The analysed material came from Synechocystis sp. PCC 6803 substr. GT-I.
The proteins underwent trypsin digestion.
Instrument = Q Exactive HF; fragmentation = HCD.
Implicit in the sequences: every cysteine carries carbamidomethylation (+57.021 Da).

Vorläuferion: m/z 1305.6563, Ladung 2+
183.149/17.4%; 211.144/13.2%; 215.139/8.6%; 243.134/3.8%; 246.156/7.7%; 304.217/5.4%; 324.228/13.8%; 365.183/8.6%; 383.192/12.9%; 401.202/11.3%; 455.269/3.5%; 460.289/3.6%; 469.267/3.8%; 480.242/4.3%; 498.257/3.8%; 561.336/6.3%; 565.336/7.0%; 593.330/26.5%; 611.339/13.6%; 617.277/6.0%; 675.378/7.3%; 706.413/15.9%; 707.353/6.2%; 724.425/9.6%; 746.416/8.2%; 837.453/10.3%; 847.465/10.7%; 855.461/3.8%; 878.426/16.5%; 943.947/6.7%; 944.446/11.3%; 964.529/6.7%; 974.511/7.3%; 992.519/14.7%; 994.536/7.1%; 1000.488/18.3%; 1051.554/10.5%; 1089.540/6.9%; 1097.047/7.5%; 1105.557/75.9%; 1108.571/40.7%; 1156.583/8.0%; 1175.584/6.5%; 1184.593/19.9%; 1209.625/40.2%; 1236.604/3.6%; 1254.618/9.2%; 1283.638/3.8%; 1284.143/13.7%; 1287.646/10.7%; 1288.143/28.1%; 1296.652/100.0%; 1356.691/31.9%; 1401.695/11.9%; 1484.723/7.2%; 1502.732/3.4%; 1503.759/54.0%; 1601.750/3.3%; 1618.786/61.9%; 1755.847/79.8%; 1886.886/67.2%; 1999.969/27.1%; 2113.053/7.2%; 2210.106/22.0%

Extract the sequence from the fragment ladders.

At charge 2+, a precursor m/z of 1305.6563 gives a neutral mass of 2609.298 Da.

y ladder (C-terminus first), start = water + proton (19.018):
y2 246.156: +227.138 = tentatively A + R, or L/I + N, or Q + V, order unknown
y4 460.289: +214.133 = tentatively L/I + T, order unknown
y5 561.336: +101.047 = T
y6 675.378: +114.042 = N
y7 746.416: +71.038 = A
y8 847.465: +101.049 = T
y9 994.536: +147.071 = F
y10 1051.554: +57.018 = G
y11 1108.571: +57.017 = G
y12 1209.625: +101.054 = T
y13 1356.691: +147.066 = F
y14 1503.759: +147.068 = F
y15 1618.786: +115.027 = D
y16 1755.847: +137.061 = H
y17 1886.886: +131.039 = M
y18 1999.969: +113.083 = L/I
y19 2113.053: +113.084 = L/I
y20 2210.106: +97.053 = P
Spacing between the final y ion and MH+: 400.20 = residues left unassigned

b ladder from the N-terminus, baseline proton = 1.007:
b2 243.134: +242.127 = tentatively E + L/I, or K + N, order unknown
b4 401.202: +158.068 = tentatively A + S, or G + T, order unknown
b5 498.257: +97.055 = P
b6 611.339: +113.082 = L/I
b7 724.425: +113.086 = L/I
b8 855.461: +131.036 = M
b9 992.519: +137.058 = H
b11 1254.618: +262.099 = tentatively D + F, or M + M, order unknown
b12 1401.695: +147.077 = F
b13 1502.732: +101.037 = T

Combined: [gap 242.127][gap 158.068]PLLMHDFFTGGFTANT[gap 214.133][gap 227.138]. These steps give only the mass of each gap. L is written for L/I.

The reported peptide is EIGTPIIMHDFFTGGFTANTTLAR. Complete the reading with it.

242.127 = EI (calculated 242.127)
158.068 = GT (calculated 158.069)
214.133 = TL (calculated 214.132)
227.138 = AR (calculated 227.138)
Calculated mass 2609.295 Da; observed 2609.298 Da.

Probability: 99%
Peak annotations: internal-PI-CO 183.149, internal-PI 211.144, a2+ 215.139, b2+ 243.134, y2+ 246.156, internal-PII 324.228, b4-H2O+ 383.192, b4+ 401.202, internal-PIIM 455.269, y4+ 460.289, b5-H2O+ 480.242, b5+ 498.257, y5+ 561.336, b6-H2O+ 593.330, b6+ 611.339, y6+ 675.378, b7-H2O+ 706.413, internal-PIIMHD 707.353, b7+ 724.425, y7+ 746.416, b8-H2O+ 837.453, y8+ 847.465, b8+ 855.461, y16++ 878.426, y17++ 943.947, y17++ isotope 944.446, a9+ 964.529, b9-H2O+ 974.511, b9+ 992.519, y9+ 994.536, y18++ 1000.488, y10+ 1051.554, b10-H2O+ 1089.540, y20-NH3++ 1097.047, y20++ 1105.557, y11+ 1108.571, y22-H2O++ 1175.584, y22++ 1184.593, y12+ 1209.625, b11-H2O+ 1236.604, b11+ 1254.618, prec-H2O++ 1296.652, y13+ 1356.691, b12+ 1401.695, b13-H2O+ 1484.723, b13+ 1502.732, y14+ 1503.759, y15-NH3+ 1601.750, y15+ 1618.786, y16+ 1755.847, y17+ 1886.886, y18+ 1999.969, y19+ 2113.053, y20+ 2210.106